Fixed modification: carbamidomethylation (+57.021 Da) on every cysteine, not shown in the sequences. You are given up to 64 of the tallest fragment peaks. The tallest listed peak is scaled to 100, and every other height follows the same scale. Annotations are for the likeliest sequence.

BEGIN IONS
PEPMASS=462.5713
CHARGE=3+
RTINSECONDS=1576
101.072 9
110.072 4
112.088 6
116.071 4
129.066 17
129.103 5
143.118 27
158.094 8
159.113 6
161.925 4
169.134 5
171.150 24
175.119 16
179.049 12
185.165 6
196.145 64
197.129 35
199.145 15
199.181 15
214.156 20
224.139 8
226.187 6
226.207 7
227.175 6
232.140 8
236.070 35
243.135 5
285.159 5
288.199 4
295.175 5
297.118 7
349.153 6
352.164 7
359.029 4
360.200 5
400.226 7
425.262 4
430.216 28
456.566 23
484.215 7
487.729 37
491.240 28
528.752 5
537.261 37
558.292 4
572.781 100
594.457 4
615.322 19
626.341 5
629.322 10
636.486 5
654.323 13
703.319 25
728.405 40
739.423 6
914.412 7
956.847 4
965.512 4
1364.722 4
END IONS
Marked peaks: a1 at 101.072, imm. R-NH3 at 112.088, y1-NH3 at 158.094, y1 at 175.119, a2 at 214.156, b2-H2O at 224.139, y2 at 232.140, b3-H2O at 295.175, y6(2+) at 352.164, y3 at 360.200, y7(2+) at 430.216, precursor-H2O(3+) at 456.566, internal-DRPD at 484.215, y8(2+) at 487.729, y4 at 491.240, y9-NH3(2+) at 528.752, y9(2+) at 537.261, y10(2+) at 572.781, y11(2+) at 629.322, y6 at 703.319
Proposed sequence: QIAVDRPDMQGR - 99%
Modifications: none
Chemical formula: C56H96N20O19S
Calculated monoisotopic mass: 1384.6881 Da
Precursor error: +2.8 ppm
Matched intensity: 46%
Precursor neutral mass: 1384.692 Da
Stretches of unproven order: P7-D8

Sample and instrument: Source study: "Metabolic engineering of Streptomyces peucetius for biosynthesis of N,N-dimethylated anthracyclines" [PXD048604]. Derived from Streptomyces peucetius subsp. caesius. Cleaved with trypsin. Spectra were recorded on Q Exactive HF using HCD fragmentation.